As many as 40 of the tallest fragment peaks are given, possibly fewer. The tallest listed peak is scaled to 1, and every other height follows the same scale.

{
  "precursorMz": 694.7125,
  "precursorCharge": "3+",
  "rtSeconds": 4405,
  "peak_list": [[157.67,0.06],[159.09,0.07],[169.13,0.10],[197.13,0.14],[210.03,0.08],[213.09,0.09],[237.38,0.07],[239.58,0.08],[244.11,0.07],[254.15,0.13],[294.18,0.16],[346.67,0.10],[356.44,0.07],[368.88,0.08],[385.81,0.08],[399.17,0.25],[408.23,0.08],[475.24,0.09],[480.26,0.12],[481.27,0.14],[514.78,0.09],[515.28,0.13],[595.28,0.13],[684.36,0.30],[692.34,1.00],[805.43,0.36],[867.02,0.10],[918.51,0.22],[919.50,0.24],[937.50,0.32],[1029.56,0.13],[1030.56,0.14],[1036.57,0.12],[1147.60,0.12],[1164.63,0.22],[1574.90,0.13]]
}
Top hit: (+42.01)-DKDGLLPVGVQILPDWFK
Assignment confidence: 75%
Observed mass: 2081.116 Da
Explained peaks: y2 (294.18), y3 (480.26), y4 (595.28), y5 (692.34), y5 2+ (346.67), y6 (805.43), y7 (918.51), b6 (684.36), b9 (937.50), b10 (1036.57), b11 (1164.63), y8-NH3 (1029.56), y8-H2O 2+ (514.78), b11-NH3 (1147.60), internal PV-CO (169.13), internal PV (197.13), internal PD (213.09), internal PVG (254.15), internal PDW (399.17), immonium W (159.09), y7 iso1 (919.50), y8-NH3 iso1 (1030.56)

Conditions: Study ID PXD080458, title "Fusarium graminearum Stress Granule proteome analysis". Sample species: Fusarium graminearum. The study characterises heat shock-induced stress granule-like structures in the wheat pathogen Fusarium graminearum, using purification followed by RNA-seq and proteomics. Proteins in the stress granule-enriched fraction were compared with whole-cell lysate under heat shock to find putative stress granule components, such as the mRNA export factor FgYra1. Sample conditions: extract: stress granule-enriched fraction. Proteins were digested with trypsin. The instrument was Q Exactive.